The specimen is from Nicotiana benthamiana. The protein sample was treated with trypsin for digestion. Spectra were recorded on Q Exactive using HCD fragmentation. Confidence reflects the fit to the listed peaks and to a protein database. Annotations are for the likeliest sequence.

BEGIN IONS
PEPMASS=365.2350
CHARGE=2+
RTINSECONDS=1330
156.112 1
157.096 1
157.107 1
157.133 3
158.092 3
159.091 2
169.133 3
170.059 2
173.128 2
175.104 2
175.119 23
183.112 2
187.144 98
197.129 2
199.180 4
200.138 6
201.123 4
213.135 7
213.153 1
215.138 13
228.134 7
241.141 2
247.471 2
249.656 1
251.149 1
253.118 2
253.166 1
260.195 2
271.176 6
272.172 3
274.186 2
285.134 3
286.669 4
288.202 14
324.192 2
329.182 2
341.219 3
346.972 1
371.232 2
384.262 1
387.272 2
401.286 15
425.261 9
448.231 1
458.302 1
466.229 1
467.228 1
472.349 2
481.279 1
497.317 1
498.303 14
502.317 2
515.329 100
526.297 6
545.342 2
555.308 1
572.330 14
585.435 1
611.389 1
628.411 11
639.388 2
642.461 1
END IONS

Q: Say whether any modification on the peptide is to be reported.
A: The answer is no.

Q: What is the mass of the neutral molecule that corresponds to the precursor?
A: The m/z less the proton mass (1.00728), all multiplied by 2, is 728.455 Da.

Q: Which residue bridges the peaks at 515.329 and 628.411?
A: Spacing 113.082 -> leucine or isoleucine (L/I), residue mass 113.084.

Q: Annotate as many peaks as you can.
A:
y1 +R: 175.119
y2 +L: 288.202
y3 +L: 401.286
y4 +G: 458.302
y5 +G: 515.329
y6 +L: 628.411
b2 +TL: 215.138
b4 +GG: 329.182
y1-H2O: 157.107
y1-NH3: 158.092
y2-NH3: 271.176
y3-NH3: 384.262
y5-NH3: 498.303
y5-NH3++: 249.656
y6-NH3: 611.389
b2-H2O: 197.129
a2: 187.144
internal-LGG: 228.134
internal-LGGL: 341.219

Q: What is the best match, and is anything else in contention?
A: TLGGLLR
ID confidence: confident

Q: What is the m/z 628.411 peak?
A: Ion y6 is the peak at m/z 628.411: the last 6 residues (LGGLLR), charge 1+.

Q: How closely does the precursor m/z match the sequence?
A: Error +1.3 ppm vs. calculated m/z 365.2345.

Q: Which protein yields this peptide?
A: Disease resistance RPP13-like protein 1 (LOC107799619, A0A1S4ANE7, Nicotiana tabacum), residues 384 to 390.